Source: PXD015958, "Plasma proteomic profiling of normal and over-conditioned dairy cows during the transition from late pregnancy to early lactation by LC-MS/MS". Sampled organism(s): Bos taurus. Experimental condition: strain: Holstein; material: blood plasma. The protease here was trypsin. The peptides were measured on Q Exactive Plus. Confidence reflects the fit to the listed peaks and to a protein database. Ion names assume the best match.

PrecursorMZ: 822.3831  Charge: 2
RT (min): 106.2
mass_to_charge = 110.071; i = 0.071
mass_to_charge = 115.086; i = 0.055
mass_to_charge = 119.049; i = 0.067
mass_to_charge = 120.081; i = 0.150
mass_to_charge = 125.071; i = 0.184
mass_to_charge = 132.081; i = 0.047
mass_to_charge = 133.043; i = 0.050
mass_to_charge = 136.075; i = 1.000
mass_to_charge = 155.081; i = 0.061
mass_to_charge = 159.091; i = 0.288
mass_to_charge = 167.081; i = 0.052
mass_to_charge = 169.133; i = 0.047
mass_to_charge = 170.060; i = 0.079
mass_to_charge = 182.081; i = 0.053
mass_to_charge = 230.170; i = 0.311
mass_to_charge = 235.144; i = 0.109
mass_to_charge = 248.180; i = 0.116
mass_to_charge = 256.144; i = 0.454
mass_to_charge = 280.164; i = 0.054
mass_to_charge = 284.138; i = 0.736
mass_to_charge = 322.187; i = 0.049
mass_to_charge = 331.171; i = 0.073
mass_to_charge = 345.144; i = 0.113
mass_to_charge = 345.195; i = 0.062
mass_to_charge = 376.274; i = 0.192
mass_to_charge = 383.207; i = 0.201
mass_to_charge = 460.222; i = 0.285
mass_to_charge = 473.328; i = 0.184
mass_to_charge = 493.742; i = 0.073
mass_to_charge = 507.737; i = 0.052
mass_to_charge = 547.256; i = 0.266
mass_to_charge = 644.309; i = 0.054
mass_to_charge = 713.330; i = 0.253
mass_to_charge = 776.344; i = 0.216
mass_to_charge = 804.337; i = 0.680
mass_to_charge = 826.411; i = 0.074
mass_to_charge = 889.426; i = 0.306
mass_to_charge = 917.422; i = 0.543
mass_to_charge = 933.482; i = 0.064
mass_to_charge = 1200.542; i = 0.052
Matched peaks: 182.08 -> y1 | 345.14 -> y2 | 345.20 -> b1 | 460.22 -> b2 | 547.26 -> b3 | 644.31 -> b4 | 804.34 -> b5 | 917.42 -> b6 | 1200.54 -> b8 | 776.34 -> a5 | 889.43 -> a6 | 256.14 -> internal-PW-CO | 284.14 -> internal-PW | 383.21 -> internal-PWV | 133.04 -> Imm-C(cam) | 136.08 -> Imm-Y | 159.09 -> Imm-W | 230.17 -> tag ion
ID: [+229.1629]-DDSPC[+57.0215]IPWVYY - very high, 99%
Formula: C74[13C]4H107N14[15N]O22S; Mass error: -1.5 ppm; Bonds covered: 9 of 10; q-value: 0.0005; Protein match: ferroxidase (CP, A0AAA9T0U0); Protein positions: 860-870; Protein's organism: Bos taurus; Observed mass: 1642.752 Da; Order not fixed by the main ion series: P7-W8